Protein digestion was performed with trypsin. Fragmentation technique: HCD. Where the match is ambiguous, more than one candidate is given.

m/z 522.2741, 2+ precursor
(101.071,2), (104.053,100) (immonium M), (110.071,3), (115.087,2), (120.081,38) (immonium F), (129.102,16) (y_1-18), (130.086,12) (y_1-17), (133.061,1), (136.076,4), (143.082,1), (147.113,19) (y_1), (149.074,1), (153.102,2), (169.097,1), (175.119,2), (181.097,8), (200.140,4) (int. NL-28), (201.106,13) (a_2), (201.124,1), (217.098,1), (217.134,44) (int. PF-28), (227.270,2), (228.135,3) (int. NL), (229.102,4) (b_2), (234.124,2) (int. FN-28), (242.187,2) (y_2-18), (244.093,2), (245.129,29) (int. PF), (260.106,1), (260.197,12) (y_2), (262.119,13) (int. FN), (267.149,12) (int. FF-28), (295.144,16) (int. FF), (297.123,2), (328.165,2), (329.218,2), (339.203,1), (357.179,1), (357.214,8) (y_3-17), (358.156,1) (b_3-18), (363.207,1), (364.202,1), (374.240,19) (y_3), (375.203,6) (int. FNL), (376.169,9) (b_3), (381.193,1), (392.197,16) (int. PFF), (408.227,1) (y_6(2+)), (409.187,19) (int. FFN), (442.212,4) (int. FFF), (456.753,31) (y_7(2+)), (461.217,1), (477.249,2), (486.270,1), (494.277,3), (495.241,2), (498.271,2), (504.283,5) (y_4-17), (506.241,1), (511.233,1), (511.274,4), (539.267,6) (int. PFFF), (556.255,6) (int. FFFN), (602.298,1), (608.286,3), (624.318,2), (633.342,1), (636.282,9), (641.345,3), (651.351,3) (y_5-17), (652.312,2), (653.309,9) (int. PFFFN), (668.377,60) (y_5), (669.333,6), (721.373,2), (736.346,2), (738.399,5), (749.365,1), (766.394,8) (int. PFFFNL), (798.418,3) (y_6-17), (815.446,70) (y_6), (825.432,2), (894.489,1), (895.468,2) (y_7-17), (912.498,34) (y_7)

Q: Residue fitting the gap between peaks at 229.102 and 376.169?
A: That is a gap of 147.067, so it matches phenylalanine (F) (residue mass 147.068).

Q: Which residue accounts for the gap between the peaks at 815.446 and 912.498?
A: The spacing of 97.052 matches proline (P), whose residue mass is 97.053.

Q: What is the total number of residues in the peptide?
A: Length: 8 residues.

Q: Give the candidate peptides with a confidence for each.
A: MPFFFNLK, probability 0.99